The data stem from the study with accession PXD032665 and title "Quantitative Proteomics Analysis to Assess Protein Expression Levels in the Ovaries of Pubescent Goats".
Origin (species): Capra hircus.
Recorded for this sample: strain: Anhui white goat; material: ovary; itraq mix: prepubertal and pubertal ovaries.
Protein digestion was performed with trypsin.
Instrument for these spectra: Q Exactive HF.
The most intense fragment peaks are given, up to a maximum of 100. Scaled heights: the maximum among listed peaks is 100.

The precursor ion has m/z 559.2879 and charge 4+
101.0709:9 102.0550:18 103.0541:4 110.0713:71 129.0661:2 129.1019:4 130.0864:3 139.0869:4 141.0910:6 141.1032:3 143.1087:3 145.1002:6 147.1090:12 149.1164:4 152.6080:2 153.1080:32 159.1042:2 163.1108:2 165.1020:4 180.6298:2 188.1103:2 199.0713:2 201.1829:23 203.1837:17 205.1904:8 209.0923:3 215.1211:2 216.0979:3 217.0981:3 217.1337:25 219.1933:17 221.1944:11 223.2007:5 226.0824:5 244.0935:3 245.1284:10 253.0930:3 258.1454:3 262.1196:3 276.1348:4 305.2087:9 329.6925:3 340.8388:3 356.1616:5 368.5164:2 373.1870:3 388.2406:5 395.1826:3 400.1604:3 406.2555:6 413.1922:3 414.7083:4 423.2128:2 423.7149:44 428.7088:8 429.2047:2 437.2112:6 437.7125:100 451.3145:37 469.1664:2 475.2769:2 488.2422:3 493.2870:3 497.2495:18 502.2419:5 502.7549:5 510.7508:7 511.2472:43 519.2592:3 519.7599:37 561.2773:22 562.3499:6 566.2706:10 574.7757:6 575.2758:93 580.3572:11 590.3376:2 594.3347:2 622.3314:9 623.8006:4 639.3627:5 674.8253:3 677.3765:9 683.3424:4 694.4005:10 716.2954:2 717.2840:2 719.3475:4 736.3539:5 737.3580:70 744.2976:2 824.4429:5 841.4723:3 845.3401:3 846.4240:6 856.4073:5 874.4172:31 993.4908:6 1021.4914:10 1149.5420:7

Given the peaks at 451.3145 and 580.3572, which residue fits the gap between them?
The separation is 129.0427, consistent with glutamate (E) at residue mass 129.0426.

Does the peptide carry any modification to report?
Yes, the peptide carries an iTRAQ 8-plex tag on the N-terminus and an iTRAQ 8-plex tag on K13.

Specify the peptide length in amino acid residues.
13 residues.

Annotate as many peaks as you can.
y1 +K[iTRAQ8plex] (451.3145) | y2 +E (580.3572) | y3 +N (694.4005) | y4 +F (841.4723) | b1 +[iTRAQ8plex]-T (406.2555) | b2 +S (493.2870) | b3 +E (622.3314) | b4 +D (737.3580) | b5 +H (874.4172) | b5^2 (437.7125) | b6 +F (1021.4914) | b6^2 (511.2472) | b7 +Q (1149.5420) | b7^2 (575.2758) | b8^2 +P (623.8006) | y2-18 (562.3499) | y3-17 (677.3765) | y4-17 (824.4429) | b2-18 (475.2769) | b4-18 (719.3475) | b5-18 (856.4073) | b5-18^2 (428.7088) | b6-18^2 (502.2419) | b7-18^2 (566.2706) | a3 (594.3347) | a5 (846.4240) | a6 (993.4908) | int(NE-28) (216.0979) | int(PF-28) (217.1337) | int(NE-18) (226.0824) | int(NE) (244.0935) | int(PF) (245.1284) | int(DH) (253.0930) | int(FN) (262.1196) | int(FQ) (276.1348) | int(FQP) (373.1870) | int(DHF) (400.1604) | int(HFQ) (413.1922) | int(SEDH) (469.1664) | Q immonium (101.0709) | E immonium (102.0550) | H immonium (110.0713) | cleaved tag (305.2087)

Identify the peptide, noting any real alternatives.
1. [iTRAQ8plex]-TSEDHFQPFFNEK[iTRAQ8plex] - 0.99

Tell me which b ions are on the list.
b1, b2, b3, b4, b5, b6, b7 and b8.